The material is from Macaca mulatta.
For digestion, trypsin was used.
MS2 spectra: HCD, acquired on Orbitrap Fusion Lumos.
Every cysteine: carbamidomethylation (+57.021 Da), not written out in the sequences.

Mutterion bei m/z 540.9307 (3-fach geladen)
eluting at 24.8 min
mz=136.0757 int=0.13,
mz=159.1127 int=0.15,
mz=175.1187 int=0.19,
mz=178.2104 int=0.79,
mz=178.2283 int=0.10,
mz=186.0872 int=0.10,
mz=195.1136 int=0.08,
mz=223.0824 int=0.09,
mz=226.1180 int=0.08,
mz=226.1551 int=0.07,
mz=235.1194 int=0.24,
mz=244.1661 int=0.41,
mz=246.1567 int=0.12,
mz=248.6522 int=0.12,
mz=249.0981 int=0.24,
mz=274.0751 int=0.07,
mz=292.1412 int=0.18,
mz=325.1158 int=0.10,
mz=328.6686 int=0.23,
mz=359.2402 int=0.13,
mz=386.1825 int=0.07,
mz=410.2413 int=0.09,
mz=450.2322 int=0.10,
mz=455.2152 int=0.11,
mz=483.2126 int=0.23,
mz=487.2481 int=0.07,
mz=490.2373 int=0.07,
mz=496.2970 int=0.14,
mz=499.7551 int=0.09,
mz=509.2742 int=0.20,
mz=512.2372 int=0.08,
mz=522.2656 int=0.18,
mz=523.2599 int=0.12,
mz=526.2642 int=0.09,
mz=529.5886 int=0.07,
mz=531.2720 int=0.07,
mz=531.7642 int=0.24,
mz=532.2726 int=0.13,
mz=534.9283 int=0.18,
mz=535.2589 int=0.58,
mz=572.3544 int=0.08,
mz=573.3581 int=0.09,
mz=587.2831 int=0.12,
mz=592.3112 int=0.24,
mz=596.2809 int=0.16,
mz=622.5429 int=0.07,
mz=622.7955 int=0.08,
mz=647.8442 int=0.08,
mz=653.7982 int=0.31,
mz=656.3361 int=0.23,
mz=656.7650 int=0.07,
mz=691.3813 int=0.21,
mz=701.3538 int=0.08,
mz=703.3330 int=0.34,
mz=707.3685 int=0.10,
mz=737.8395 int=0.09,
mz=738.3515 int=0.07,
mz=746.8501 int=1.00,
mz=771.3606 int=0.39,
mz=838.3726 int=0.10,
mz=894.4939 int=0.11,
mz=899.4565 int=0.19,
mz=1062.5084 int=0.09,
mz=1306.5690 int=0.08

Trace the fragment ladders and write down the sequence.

Precursor: m/z 540.9307; charge: 3+; neutral mass: 1619.770 Da.

y series, C-terminal end first, starting from the mass of water plus a proton (19.018):
y1 175.1187: +156.1009 = R
y2 246.1567: +71.0380 = A
y3 359.2402: +113.0835 = L/I
y4 496.2970: +137.0568 = H
y5 656.3361: +160.0391 = C(+57.02)
y6 771.3606: +115.0245 = D
y7 899.4565: +128.0959 = K
y8 1062.5084: +163.0519 = Y
y10 1306.5690: +244.0606 = a gap, perhaps D + E
Going from the last y ion to the whole peptide (MH+): 314.21 = a gap, left open

These singly charged ions give only part of the sequence: (314.21 Da)(244.0606 Da)YKDCHLAR. Leu and Ile weigh the same, so both are written L.

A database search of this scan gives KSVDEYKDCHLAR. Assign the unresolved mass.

The gap of 314.21 is KSV, calculated 314.195.
The gap of 244.0606 is DE, calculated 244.070.
Total: 1619.773 Da calculated, 1619.770 Da from the precursor.

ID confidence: high, 99%
Ion assignments:
y1	175.1187
y2	246.1567
y3	359.2402
y4	496.2970
y4++	248.6522
y5	656.3361
y5++	328.6686
y6	771.3606
y6++	386.1825
y7	899.4565
y7++	450.2322
y8	1062.5084
y8++	531.7642
y9++	596.2809
y10	1306.5690
y10++	653.7982
y11++	703.3330
y12++	746.8501
y9-H2O++	587.2831
y12-H2O++	737.8395
precursor-H2O+++	534.9283
precursor-NH3+++	535.2589
immonium Y	136.0757